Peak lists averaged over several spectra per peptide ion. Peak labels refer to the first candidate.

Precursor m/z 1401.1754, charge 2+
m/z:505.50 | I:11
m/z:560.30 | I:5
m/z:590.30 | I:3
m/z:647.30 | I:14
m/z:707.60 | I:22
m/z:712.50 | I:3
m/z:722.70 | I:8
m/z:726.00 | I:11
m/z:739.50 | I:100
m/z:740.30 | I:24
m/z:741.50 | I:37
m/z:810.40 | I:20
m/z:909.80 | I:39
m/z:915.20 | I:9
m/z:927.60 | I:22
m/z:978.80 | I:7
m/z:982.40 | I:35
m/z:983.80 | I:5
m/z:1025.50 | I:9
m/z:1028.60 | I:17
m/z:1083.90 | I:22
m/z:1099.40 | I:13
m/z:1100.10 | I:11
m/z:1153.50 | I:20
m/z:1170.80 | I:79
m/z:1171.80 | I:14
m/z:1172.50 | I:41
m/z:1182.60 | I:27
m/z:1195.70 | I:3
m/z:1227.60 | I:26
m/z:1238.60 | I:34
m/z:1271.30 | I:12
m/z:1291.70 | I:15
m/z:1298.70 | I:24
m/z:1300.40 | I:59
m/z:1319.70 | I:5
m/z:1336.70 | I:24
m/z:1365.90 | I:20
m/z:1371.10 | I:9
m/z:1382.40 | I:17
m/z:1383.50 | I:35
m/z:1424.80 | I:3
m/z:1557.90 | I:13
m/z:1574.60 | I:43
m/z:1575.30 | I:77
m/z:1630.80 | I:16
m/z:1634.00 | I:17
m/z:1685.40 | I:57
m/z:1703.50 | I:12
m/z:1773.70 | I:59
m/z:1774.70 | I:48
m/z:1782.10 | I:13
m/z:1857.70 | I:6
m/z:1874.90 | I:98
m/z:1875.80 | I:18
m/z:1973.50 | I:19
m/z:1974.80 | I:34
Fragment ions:
| m/z | ion |
|---|---|
| 505.50 | y4 |
| 739.50 | y6 |
| 741.50 | b7 |
| 810.40 | b8-H2O |
| 927.60 | b9 |
| 982.40 | y8 |
| 1028.60 | b10 |
| 1099.40 | b11 |
| 1153.50 | y10-NH3 |
| 1170.80 | y10 |
| 1171.80 | y10 M+1 |
| 1227.60 | b12 |
| 1300.40 | y24^2 |
| 1574.60 | y14 |
| 1773.70 | y16 |
| 1774.70 | y16 M+1 |
| 1857.70 | y17-NH3 |
| 1874.90 | y17 |
| 1875.80 | y17 M+1 |
Sequence: TTSKPLISVTAQSSTESTQDAYQDSR 90%
Calculated monoisotopic mass: 2800.3363 Da; Explained intensity: 50%; Protein match: Disks large-associated protein 2 (Dlgap2, P97837); Residues: 624-649; Organism: Rattus norvegicus

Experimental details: Sample species: Rattus norvegicus. Tandem mass spectra were obtained by CID. Fragment masses are of low resolution, good to about 0.5 m/z.